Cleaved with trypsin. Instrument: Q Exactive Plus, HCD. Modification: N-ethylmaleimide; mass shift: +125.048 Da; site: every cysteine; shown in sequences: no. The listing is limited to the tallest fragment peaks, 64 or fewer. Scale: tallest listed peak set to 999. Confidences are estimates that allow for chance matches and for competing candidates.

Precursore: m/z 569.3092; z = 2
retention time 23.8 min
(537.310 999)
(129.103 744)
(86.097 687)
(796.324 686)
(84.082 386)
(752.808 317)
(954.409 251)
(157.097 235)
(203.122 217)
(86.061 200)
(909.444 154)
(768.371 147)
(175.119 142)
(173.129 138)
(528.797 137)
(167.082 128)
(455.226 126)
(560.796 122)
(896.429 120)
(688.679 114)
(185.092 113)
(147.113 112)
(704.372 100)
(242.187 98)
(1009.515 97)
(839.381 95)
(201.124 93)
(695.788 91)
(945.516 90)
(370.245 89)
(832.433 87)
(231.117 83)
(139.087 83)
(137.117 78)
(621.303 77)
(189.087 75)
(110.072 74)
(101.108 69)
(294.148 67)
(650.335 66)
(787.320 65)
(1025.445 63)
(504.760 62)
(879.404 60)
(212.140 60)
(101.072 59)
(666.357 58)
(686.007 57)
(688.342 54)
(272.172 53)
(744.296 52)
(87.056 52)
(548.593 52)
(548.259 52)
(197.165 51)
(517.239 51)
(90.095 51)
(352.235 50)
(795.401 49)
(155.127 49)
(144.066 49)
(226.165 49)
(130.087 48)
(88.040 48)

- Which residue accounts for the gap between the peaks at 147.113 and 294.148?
  Taking the difference yields 147.035, in agreement with methionine (M) with oxidation, residue mass 147.035.

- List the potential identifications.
  KLQFAQQM(ox)K
Est. probability: 99%

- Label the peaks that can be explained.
    84.082 imm(K-NH3)
  86.097 imm(L/I)
  101.072 imm(Q)
  101.108 a1
  129.103 y1-H2O
  130.087 y1-NH3
  147.113 y1
  242.187 b2
  294.148 y2
  352.235 b3-H2O
  370.245 b3
  537.310 p-CH4SO++
  560.796 p-NH3++
  621.303 y5
  704.372 y6-CH4SO
  768.371 y6
  832.433 y7-CH4SO
  879.404 y7-NH3
  896.429 y7
  945.516 y8-CH4SO
  1009.515 y8

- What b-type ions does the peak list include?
  b2 and b3.

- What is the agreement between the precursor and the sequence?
  The mass error is +2.3 ppm, as the calculated m/z is 569.3079.

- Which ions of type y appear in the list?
  y1, y2, y5, y6, y7 and y8.

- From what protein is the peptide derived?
  PTB domain-containing adapter protein ced-6 (ced-6, Q7JUY7), residues 114 to 122.